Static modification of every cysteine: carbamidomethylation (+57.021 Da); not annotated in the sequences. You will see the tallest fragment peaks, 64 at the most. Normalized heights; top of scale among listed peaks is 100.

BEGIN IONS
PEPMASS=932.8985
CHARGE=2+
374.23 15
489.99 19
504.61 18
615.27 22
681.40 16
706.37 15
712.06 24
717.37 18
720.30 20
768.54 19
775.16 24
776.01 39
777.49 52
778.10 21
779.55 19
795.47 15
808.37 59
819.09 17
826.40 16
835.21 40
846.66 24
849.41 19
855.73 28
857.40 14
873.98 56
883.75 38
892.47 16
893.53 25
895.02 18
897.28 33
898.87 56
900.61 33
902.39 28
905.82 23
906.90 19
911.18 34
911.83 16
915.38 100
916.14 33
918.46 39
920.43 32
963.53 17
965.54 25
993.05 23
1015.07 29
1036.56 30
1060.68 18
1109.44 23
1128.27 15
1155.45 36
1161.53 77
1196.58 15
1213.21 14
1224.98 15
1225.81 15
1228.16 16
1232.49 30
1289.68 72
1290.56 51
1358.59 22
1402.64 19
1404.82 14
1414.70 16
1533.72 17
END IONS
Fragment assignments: y9 = 1161.53 | y11 = 1289.68 | y11 isotope = 1290.56 | y7 = 883.75 | y10 = 1232.49 | b6-H2O = 615.27 | y6 = 720.30 | y12 = 1402.64
Peptide matches:
  DTVM(ox)LGADYYETDAER	strong
Theoretical neutral mass: 1863.7833 Da
Cleavages seen: 6 of 15
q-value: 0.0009
Stretches of unproven order: D1-M4, D8-Y9, E11-R16

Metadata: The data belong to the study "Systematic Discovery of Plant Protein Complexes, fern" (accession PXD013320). The sample material stems from Ceratopteris richardii. Recorded for this sample: run type: fraction series; material: frond extract; extract: native extract, size exclusion chromatography. Enzyme used for proteolysis: trypsin. Acquisition was done on Orbitrap Fusion. Fragments were measured at unit resolution, so match them within 0.5 m/z.